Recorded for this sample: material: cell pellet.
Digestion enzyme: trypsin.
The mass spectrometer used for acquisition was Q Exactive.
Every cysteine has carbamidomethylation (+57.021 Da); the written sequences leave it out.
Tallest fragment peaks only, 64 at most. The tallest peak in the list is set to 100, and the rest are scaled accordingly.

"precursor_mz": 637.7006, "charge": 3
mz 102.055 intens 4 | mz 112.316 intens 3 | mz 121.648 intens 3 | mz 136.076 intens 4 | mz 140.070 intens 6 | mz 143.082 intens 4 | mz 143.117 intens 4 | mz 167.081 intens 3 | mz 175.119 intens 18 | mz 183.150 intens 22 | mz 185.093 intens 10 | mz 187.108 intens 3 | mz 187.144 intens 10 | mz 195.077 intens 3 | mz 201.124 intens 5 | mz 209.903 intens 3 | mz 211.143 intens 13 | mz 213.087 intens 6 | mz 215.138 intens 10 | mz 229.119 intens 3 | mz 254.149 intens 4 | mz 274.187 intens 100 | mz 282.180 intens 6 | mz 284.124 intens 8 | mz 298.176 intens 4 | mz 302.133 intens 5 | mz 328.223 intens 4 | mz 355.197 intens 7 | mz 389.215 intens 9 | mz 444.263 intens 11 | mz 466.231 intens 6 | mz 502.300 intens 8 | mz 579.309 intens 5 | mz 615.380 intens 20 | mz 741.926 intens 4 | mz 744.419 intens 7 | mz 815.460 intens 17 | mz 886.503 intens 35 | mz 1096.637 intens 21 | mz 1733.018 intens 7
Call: ETAVTILSPLAAEILDVR
Conf.: almost certain, 99%
Other contenders: none in contention
Modified residues: none; Formula: C85H147N21O28; Calculated monoisotopic mass: 1910.0724 Da; Cleavages seen: 10 of 17; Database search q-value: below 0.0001; Source protein: CBS domain protein (FUT82_10770, A0A0B7H1T4); Observed mass: 1910.080 Da; Residues whose order the peaks leave open: E1-A3, V4-S8, P9-L10
Interpreted peaks: a(1) = 102.055, int AA = 143.082, int SP-H2O = 167.081, y(1) = 175.119, int PL-CO = 183.150, int SP = 185.093, int TI-CO = 187.144, int VT = 201.124, int PL = 211.143, b(2)-H2O = 213.087, int TI = 215.138, int LD = 229.119, y(2) = 274.187, int PLA = 282.180, b(3)-H2O = 284.124, int LSP = 298.176, b(3) = 302.133, int TIL = 328.223, y(3) = 389.215, y(4) = 502.300, y(5) = 615.380, y(6) = 744.419, b(8) = 815.460, y(8) = 886.503, b(11) = 1096.637